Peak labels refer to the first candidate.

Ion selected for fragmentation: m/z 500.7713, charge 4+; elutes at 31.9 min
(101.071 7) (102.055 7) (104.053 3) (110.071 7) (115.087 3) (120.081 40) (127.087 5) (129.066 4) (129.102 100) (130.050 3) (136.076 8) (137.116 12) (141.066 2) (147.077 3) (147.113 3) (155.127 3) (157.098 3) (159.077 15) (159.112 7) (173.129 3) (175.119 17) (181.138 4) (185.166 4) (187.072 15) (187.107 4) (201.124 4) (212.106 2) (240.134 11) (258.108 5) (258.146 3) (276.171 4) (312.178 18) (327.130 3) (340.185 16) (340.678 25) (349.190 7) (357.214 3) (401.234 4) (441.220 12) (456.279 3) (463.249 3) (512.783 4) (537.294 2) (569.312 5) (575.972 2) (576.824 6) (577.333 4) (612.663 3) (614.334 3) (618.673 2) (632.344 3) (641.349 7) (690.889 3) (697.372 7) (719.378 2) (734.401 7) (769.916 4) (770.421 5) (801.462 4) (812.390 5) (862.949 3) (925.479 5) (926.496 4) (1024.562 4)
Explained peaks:
175.119 y1 +R
312.178 y2 +H
441.220 y3 +E
569.312 y4 +K
697.372 y5 +Q
349.190 y5²⁺
812.390 y6 +D
925.479 y7 +L
463.249 y7²⁺
1024.562 y8 +V
512.783 y8²⁺
576.824 y9²⁺ +K
641.349 y10²⁺ +E
690.889 y11²⁺ +V
734.401 y12²⁺ +S
769.916 y13²⁺ +A
537.294 y14³⁺ +A
862.949 y15²⁺ +D
276.171 b2 +FK
719.378 b7
212.106 y3-H2O²⁺
340.185 y5-H2O²⁺
340.678 y5-NH3²⁺
632.344 y10-H2O²⁺
141.066 internal-AS-H2O
159.077 internal-AS
159.112 internal-SV-CO
187.072 internal-DA
187.107 internal-SV
240.134 internal-EK-H2O
258.108 internal-DAA
258.146 internal-EK
357.214 internal-VEK
456.279 internal-VEKV
101.071 imm. Q
102.055 imm. E
110.071 imm. H
120.081 imm. F
770.421 y13²⁺ iso1
Candidate: FKDAASVEKVLDQKEHR
Probability correct: 0.99
Explained intensity: 62%; Backbone bonds with an ion: 15 of 16; Protein match: Heterogeneous nuclear ribonucleoprotein A/B (HNRNPAB, Q99729); Position in protein: 117-133; Order not fixed by the main ion series: F1-K2

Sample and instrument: Source species: Homo sapiens. Conditions of this sample: strain: MCF-7; material: cell lysate; method: SILAC, Q Exactive; silac pair: MCF-7 vs MCF-7 control. Fragmentation type: HCD.